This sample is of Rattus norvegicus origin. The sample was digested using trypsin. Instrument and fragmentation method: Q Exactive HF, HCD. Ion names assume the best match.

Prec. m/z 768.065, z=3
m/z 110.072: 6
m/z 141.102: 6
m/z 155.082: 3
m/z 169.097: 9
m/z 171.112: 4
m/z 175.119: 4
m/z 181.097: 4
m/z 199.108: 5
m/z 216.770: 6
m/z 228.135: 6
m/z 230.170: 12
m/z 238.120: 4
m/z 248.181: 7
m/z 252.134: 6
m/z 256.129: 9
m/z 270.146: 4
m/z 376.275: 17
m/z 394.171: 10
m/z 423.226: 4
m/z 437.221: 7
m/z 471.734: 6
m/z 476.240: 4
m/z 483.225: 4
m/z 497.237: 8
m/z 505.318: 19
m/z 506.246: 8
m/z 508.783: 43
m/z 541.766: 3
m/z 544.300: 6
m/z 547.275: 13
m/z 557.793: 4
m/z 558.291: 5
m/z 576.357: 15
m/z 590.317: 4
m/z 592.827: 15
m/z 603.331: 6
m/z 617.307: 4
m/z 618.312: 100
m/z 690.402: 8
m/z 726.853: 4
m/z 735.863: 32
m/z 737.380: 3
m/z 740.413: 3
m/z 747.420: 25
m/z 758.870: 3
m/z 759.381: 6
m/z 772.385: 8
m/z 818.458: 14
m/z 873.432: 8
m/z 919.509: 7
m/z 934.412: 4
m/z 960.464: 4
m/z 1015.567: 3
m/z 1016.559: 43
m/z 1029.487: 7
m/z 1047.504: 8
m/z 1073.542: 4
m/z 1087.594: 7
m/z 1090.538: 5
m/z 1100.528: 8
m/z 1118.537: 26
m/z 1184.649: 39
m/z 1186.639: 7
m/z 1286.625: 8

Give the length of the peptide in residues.
Residues: 20.

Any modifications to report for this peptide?
Yes. Modification list: a TMT 6/10/11-plex tag on the N-terminus and a TMT 6/10/11-plex tag on K20.

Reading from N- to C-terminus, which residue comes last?
K (lysine).

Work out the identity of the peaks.
y1 +K(tmt)	376.275
y2 +E	505.318
y3 +A	576.357
y4 +N	690.402
y5 +G	747.420
y6 +A	818.458
y7 +T	919.509
y8 +P	1016.559
y8²⁺	508.783
y9 +A	1087.594
y9²⁺	544.300
y10 +P	1184.649
y10²⁺	592.827
b2 +(tmt)-DM	476.240
b3 +A	547.275
b4 +A	618.312
b6 +PG	772.385
b7 +T	873.432
b8 +S	960.464
b9 +S	1047.504
b10 +A	1118.537
b12 +PA	1286.625
b9-H2O	1029.487
b10-H2O	1100.528
a4	590.317
a10	1090.538
AP-CO internal	141.102
PG internal	155.082
AP internal	169.097
PT-CO internal	171.112
PT-H2O internal	181.097
PT internal	199.108
PGT-H2O internal	238.120
APT-H2O internal	252.134
PGT internal	256.129
APT internal	270.146
tag ion	230.170

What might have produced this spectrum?
- (tmt)-DMAAPGTSSAPAPTAGNAEK(tmt) (confidence 99%)

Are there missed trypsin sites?
No missed cleavages.